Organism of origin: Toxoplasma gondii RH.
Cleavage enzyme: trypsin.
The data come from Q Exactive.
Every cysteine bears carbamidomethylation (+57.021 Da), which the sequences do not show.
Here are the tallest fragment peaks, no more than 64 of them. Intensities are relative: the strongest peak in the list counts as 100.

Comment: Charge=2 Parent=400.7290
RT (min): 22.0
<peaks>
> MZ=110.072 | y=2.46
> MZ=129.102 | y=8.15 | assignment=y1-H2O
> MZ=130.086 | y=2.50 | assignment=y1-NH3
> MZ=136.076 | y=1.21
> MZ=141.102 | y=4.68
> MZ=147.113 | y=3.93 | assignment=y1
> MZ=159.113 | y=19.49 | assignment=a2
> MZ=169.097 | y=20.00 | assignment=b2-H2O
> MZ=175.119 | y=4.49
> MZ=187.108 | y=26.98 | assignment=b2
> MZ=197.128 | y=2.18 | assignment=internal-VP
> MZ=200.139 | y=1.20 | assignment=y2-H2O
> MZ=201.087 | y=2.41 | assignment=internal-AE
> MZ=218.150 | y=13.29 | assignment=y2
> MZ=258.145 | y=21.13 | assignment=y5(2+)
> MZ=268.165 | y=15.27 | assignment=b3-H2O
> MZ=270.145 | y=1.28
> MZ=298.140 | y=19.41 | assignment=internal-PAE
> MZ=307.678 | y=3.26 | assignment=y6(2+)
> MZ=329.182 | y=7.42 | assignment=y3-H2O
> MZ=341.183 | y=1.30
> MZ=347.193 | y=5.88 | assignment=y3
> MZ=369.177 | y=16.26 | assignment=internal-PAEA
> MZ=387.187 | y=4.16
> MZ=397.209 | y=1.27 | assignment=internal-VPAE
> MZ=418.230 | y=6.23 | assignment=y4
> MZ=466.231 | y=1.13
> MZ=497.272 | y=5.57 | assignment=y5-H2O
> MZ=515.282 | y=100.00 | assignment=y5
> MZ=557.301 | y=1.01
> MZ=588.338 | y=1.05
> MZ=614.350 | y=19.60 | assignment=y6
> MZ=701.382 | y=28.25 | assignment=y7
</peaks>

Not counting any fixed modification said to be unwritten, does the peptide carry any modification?
No, nothing to report.

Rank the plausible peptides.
{"VSVPAEAK": "secure, 99%"}